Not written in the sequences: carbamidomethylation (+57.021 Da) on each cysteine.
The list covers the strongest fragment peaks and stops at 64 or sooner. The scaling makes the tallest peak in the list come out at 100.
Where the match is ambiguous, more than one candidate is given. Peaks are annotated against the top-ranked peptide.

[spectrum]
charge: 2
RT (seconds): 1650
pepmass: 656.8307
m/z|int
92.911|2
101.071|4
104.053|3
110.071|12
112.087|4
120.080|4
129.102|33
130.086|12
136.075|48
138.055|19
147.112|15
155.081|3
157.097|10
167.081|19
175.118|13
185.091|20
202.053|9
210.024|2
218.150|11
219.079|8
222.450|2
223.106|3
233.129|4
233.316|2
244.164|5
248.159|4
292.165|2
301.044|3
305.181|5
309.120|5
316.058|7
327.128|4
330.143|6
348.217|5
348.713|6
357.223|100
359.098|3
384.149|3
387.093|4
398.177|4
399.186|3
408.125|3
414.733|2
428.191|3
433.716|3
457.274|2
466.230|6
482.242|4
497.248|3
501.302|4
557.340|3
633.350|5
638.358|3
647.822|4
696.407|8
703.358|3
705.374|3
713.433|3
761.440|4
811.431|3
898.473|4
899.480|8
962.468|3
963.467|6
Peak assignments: 101.071 is immonium Q, 112.087 is immonium R-NH3, 175.118 is y1, 309.120 is b3-H2O, 327.128 is b3, 348.217 is y6-H2O++, 348.713 is y6-NH3++, 357.223 is y6++, 384.149 is b4, 414.733 is y7++, 647.822 is parent-H2O++, 696.407 is y6-NH3, 713.433 is y6, 811.431 is y7-NH3
Plausible peptides: {"(pyro)-QSQGTDPTALRR": "90%"}
PTMs: cyclisation to pyroglutamate on the N-terminus
Precursor error: -4.8 ppm
Cleavages seen: 5 of 11
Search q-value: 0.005
Protein's organism: Nitrospira moscoviensis
Order not shown by the fragments: Q1-Q3, P7-R11

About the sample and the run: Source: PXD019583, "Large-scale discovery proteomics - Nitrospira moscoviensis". Sample species: Nitrospira moscoviensis. Recorded for this sample: run type: fraction series; strain: M-1; genome: NZ_CP011801.1; material: cells; medium: NOB mineral salts medium with nitrite; setting: membrane bioreactor, steady state; extract: soluble protein fraction, high pH reversed-phase fractionated; fraction: high pH fraction 3. Digestion enzyme: trypsin. Instrument = Q Exactive.